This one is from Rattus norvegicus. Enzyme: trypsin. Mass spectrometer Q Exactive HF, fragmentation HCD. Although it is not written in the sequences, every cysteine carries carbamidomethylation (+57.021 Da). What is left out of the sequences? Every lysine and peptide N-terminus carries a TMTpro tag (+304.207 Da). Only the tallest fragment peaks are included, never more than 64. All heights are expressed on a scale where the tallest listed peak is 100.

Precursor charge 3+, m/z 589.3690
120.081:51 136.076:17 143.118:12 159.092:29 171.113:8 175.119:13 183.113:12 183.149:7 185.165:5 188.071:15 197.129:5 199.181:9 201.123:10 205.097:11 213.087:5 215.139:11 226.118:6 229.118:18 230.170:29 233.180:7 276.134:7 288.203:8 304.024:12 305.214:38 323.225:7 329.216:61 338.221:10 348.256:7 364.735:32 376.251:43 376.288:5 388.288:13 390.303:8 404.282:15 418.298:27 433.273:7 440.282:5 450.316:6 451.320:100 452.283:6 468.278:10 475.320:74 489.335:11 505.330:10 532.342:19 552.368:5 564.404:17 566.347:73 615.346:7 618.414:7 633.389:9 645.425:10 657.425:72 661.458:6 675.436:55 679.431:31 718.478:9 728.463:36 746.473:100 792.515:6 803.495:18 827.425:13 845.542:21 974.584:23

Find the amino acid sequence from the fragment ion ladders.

Precursor: m/z 589.3690; charge: 3+; neutral mass: 1765.085 Da.

y-ion series, C-terminus onward, starting at 19.018 (water plus a proton):
y1 451.320: +432.302 = K(+304.21)
y2 566.347: +115.027 = D
y3 679.431: +113.084 = L/I
y4 792.515: +113.084 = L/I
From the final y ion to the whole peptide (MH+): 973.58 = a gap of unknown composition

The b-ion series, read from the N-terminus, with a start of 1.007 (one proton):
b1 376.251: +375.244 = A with the terminal +304.21
b2 475.320: +99.069 = V
b4 675.436: +200.116 = a gap that fits L/I + S, or T + V (order open)
b5 746.473: +71.037 = A
b6 845.542: +99.069 = V
b7 974.584: +129.042 = E

Partial sequence: AV(200.116 Da)AVELLDK. Read L as L or I.

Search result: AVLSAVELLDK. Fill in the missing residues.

200.116 = LS (calculated 200.116)
Total: 1765.085 Da calculated, 1765.085 Da from the precursor.

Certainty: secure, 99%
Peak labels: 451.32 is y1 | 746.47 is b5 | 475.32 is b2 | 566.35 is y2 | 657.43 is b4-H2O | 675.44 is b4 | 376.25 is b1 | 305.21 is whole tag | 728.46 is b5-H2O | 679.43 is y3 | 974.58 is b7 | 845.54 is b6 | 229.12 is int(VE) | 143.12 is int(AV-CO) | 183.11 is int(LS-H2O) | 201.12 is int(LS) | 718.48 is a5 | 171.11 is int(AV) | 348.26 is a1 | 792.52 is y4